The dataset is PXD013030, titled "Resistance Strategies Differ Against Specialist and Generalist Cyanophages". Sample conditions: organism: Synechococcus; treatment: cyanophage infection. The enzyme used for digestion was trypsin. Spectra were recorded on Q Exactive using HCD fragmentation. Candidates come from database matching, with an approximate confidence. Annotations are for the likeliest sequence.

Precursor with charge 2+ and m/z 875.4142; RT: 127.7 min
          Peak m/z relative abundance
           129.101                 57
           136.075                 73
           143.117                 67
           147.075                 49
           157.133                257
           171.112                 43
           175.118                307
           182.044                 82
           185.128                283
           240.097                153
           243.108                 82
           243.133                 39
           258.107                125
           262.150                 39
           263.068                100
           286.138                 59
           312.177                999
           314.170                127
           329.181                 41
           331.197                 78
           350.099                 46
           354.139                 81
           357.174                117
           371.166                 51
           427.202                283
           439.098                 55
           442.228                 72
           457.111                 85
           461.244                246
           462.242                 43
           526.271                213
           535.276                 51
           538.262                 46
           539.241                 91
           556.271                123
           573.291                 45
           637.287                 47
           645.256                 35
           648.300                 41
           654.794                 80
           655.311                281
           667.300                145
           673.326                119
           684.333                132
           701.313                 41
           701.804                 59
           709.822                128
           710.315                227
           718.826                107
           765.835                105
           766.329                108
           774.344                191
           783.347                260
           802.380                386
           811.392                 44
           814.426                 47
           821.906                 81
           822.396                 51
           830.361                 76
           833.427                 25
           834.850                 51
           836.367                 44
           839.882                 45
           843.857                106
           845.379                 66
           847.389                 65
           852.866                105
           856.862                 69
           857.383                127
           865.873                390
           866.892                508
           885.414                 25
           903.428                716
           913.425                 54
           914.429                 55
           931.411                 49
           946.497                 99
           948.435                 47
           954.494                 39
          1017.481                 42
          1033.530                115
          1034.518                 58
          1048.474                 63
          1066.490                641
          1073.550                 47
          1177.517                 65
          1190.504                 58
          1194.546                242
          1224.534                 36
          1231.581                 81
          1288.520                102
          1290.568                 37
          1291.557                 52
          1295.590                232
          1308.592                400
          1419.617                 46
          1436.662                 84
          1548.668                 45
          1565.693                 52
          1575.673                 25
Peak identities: 175.118 [y1 +R] | 312.177 [y2 +H] | 427.202 [y3 +D] | 526.271 [y4 +V] | 655.311 [y5 +E] | 802.380 [y6 +F] | 903.428 [y7 +T] | 1066.490 [y8 +Y] | 1194.546 [y9 +Q] | 1308.592 [y10 +N] | 654.794 [y10(2+)] | 1436.662 [y11 +Q] | 718.826 [y11(2+)] | 1565.693 [y12 +E] | 783.347 [y12(2+)] | 839.882 [y13(2+) +L] | 185.128 [b2 +AL] | 314.170 [b3 +E] | 442.228 [b4 +Q] | 556.271 [b5 +N] | 684.333 [b6 +Q] | 847.389 [b7 +Y] | 948.435 [b8 +T] | 1224.534 [b10 +FE] | 885.414 [y7-18] | 1048.474 [y8-18] | 1177.517 [y9-17] | 1290.568 [y10-18] | 1291.557 [y10-17] | 1419.617 [y11-17] | 709.822 [y11-18(2+)] | 710.315 [y11-17(2+)] | 1548.668 [y12-17] | 774.344 [y12-18(2+)] | 538.262 [b5-18] | 539.241 [b5-17] | 667.300 [b6-17] | 830.361 [b7-17] | 931.411 [b8-17] | 157.133 [a2] | 866.892 [precursor-17(2+)] | 240.097 [internal-EQ-18] | 243.108 [internal-QN] | 243.133 [internal-LE] | 258.107 [internal-EQ] | 371.166 [internal-QNQ] | 136.075 [imm Y]
Peptide call: ALEQNQYTFEVDHR
ID confidence: 99%
Alternative assignments: -
Mods: none
Elemental formula: C76H112N22O26
Explained intensity: 67%
Precursor neutral mass: 1748.814 Da
Order taken from the database: none